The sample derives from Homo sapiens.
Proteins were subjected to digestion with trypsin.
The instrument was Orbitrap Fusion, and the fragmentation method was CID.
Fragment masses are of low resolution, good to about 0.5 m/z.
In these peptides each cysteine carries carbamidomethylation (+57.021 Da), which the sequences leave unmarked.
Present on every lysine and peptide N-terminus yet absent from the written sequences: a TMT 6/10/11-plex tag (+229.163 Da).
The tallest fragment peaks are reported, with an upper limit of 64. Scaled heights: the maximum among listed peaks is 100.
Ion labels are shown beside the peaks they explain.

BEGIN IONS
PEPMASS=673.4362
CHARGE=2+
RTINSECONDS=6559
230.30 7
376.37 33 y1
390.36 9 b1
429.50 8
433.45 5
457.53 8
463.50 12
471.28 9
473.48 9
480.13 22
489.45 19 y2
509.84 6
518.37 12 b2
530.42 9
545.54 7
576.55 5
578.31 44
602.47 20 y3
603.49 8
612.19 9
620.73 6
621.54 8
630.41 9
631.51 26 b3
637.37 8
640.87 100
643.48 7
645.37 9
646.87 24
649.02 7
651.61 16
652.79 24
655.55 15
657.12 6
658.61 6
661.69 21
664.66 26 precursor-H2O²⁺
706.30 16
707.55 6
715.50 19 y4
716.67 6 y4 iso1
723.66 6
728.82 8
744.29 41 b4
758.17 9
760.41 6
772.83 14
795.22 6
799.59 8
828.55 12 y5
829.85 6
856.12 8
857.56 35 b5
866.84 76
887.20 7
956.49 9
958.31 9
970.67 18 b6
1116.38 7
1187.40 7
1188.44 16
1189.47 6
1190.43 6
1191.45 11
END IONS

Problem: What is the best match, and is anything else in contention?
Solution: CQLLLIK
Probability correct: 85%
Next best: CQLLILK - 10%
The sequence fits with Ile and with Leu.